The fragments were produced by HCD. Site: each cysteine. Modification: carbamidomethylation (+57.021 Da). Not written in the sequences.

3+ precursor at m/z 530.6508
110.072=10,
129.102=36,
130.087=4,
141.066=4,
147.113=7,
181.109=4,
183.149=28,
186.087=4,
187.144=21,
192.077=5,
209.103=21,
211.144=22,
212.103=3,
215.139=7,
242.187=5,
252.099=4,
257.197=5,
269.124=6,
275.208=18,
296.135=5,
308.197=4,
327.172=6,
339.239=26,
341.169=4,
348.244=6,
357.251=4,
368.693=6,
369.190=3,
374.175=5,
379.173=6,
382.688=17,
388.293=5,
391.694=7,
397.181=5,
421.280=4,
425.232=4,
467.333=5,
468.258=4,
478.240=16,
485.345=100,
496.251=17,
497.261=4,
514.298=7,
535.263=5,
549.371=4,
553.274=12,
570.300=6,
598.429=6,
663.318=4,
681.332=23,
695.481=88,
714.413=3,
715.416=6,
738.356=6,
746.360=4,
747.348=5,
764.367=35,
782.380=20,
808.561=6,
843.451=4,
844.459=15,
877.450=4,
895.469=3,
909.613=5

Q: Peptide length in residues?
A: It has 15 residues.

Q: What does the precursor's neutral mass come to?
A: Evaluating 3 × (m/z − 1.00728) gives 1588.931 Da.

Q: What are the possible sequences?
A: AHSTVGQTLPIPLKK 99%

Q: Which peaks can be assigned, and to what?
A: 147.113 = y1, 275.208 = y2, 388.293 = y3, 485.345 = y4, 598.429 = y5, 695.481 = y6, 348.244 = y6^2, 808.561 = y7, 909.613 = y8, 209.103 = b2, 296.135 = b3, 397.181 = b4, 496.251 = b5, 553.274 = b6, 681.332 = b7, 341.169 = b7^2, 782.380 = b8, 391.694 = b8^2, 895.469 = b9, 129.102 = y1-H2O, 130.087 = y1-NH3, 257.197 = y2-H2O, 467.333 = y4-H2O, 379.173 = b4-H2O, 478.240 = b5-H2O, 535.263 = b6-H2O, 663.318 = b7-H2O, 764.367 = b8-H2O, 382.688 = b8-H2O^2, 877.450 = b9-H2O, 181.109 = a2, 369.190 = a4, 468.258 = a5, 183.149 = LP-CO internal, 186.087 = GQ internal, 187.144 = TL-CO internal, 211.144 = LP internal, 215.139 = TL internal, 242.187 = LK internal, 308.197 = PIP internal, 339.239 = PLK internal, 421.280 = LPIP internal, 110.072 = Imm-H

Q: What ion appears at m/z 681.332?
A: m/z 681.332, ion b7, the first 7 residues (AHSTVGQ), charge 1+.

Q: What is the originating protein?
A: Glucokinase regulatory protein (GCKR, Q14397), residues 437 to 451.

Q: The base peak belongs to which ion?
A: mz=485.345; ion=y4; description=the last 4 residues (PLKK), charge 1+

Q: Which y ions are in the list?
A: y1, y2, y3, y4, y5, y6, y7 and y8.